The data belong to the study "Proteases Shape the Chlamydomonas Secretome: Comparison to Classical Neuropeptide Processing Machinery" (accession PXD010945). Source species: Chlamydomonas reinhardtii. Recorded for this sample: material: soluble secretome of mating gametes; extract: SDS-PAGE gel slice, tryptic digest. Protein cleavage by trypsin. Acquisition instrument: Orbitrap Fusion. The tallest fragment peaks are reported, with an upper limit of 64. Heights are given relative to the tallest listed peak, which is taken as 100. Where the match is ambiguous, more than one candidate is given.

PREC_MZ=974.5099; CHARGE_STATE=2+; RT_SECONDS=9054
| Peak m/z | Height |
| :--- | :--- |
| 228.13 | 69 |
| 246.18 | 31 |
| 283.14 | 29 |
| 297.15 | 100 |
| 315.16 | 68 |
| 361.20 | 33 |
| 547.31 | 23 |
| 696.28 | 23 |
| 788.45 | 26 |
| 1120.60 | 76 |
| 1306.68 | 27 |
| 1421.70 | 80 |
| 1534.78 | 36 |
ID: INSVLDWFGQLQSVDVK (99%)
Mods: none
Formula: C89H138N22O27
Calculated monoisotopic mass: 1947.0102 Da
Explained intensity: 92%
Backbone bonds with an ion: 10 of 16
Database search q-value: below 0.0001
From protein: Glutamyl-tRNA(Gln) amidotransferase subunit C, chloroplastic/mitochondrial (GATC, A0A2K3DGR2)
Position in protein: 65-81
Organism: Chlamydomonas reinhardtii
Residues whose order the peaks leave open: I1-N2, F8-Q10, L11-Q12, S13-V14, V16-K17
Fragment matches: b2+ 228.13, y2+ 246.18, b3-H2O+ 297.15, b3+ 315.16, y3+ 361.20, y5+ 547.31, y7+ 788.45, y10+ 1120.60, y11+ 1306.68, y12+ 1421.70, y13+ 1534.78